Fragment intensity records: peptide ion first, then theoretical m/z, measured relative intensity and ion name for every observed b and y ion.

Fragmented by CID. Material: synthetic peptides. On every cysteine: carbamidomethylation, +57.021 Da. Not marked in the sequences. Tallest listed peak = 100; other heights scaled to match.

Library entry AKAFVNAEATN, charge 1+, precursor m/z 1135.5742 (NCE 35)
418.245	3	b_4
517.313	11	b_5
619.268	4	y_6
631.356	14	b_6
702.393	19	b_7
718.337	3	y_7
831.436	46	b_8
865.405	2	y_8
902.473	67	b_9
936.442	1	y_9
1003.521	100	b_10
1064.537	2	y_10

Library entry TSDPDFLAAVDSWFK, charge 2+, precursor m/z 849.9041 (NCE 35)
294.181	5	y_2
304.114	6	b_3
401.167	1	b_4
462.235	1	y_8^2
480.261	7	y_3
516.194	5	b_5
567.293	24	y_4
592.311	1	y_10^2
649.824	1	y_11^2
663.262	20	b_6
682.320	57	y_5
698.351	71	y_12^2
755.864	30	y_13^2
776.346	47	b_7
781.388	47	y_6
799.380	2	y_14^2
852.425	9	y_7
918.420	20	b_9
923.462	100	y_8
1017.489	26	b_10
1036.546	51	y_9
1132.516	11	b_11
1183.615	17	y_10
1219.548	3	b_12
1298.642	6	y_11
1395.694	40	y_12
1405.627	5	b_13
1510.721	8	y_13
1552.695	4	b_14
1597.753	1	y_14

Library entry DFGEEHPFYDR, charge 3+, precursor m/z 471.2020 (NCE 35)
175.119	3	y_1
227.108	1	y_3^2
263.103	9	b_2
290.146	1	y_2
320.124	1	b_3
349.169	2	y_5^2
358.138	29	b_6^2
417.698	1	y_6^2
449.167	2	b_4
453.209	15	y_3
482.220	6	y_7^2
546.741	5	y_8^2
575.252	100	y_9^2
578.209	1	b_5
600.278	2	y_4
648.786	1	y_10^2
697.330	2	y_5
715.268	2	b_6
812.321	1	b_7

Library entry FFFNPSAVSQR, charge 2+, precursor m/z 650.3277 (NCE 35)
280.661	1	y_5^2
295.144	24	b_2
303.178	2	y_2
324.177	1	y_6^2
372.704	8	y_7^2
390.210	30	y_3
429.725	2	y_8^2
442.213	10	b_3
489.278	16	y_4
503.259	12	y_9^2
556.255	32	b_4
560.315	7	y_5
576.793	3	y_10^2
647.347	1	y_6
653.308	1	b_5
740.340	3	b_6
744.400	100	y_7
811.377	4	b_7
858.443	34	y_8
910.446	12	b_8
997.478	1	b_9
1005.511	37	y_9
1125.536	1	b_10
1152.580	1	y_10